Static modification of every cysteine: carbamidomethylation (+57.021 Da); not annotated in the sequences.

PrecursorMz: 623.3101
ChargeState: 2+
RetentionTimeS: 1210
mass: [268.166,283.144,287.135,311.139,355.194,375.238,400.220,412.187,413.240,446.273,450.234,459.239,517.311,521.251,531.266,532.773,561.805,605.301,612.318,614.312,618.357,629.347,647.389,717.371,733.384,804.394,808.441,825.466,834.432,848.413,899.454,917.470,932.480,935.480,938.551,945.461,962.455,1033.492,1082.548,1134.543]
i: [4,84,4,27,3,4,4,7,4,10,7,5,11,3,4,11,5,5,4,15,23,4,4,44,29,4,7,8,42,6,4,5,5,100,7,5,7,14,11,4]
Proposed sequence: YFTTDTAASLR [0.99]
Formula: C55H84N14O19; Monoisotopic mass: 1244.6037 Da; Share of listed intensity explained: 67%; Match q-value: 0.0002; Protein match: Uridylate kinase (pyrH, Q1D1I1); Residues: 144-154; Measured neutral mass: 1244.606 Da; Residues whose order the peaks leave open: S9-R11
Matched peaks: y9 at 935.480; a2 at 283.144; y8 at 834.432; y7 at 733.384; b2 at 311.139; y6 at 618.357; y10 at 1082.548; y5 at 517.311; y10-H2O++ at 532.773; y4 at 446.273; b3 at 412.187; y9-H2O++ at 459.239; y9-H2O at 917.470; y3 at 375.238

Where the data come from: Sample from Myxococcus xanthus DK 1622. The study asks how the phosphorylated single-domain response regulator EpsW activates exopolysaccharide biosynthesis in Myxococcus xanthus. It compares whole-cell proteomes of an epsW deletion mutant and wild type, and uses MiniTurbo proximity labelling (mTurbo-EpsW versus an sfGFP-mTurbo control) in wild type, difE and difD difG mutant backgrounds to find EpsW interaction partners. Cells grown exponentially in 1% CTT broth; whole-cell SLS lysis, trypsin digest and DIA, or biotin labelling, streptavidin pull-down and on-bead digest with DDA; nanoLC C18, Orbitrap Exploris 480, HCD. Recorded for this sample: strain: DK1622 background; material: cells. Proteolytic enzyme: trypsin. Setup: Orbitrap Exploris 480, HCD.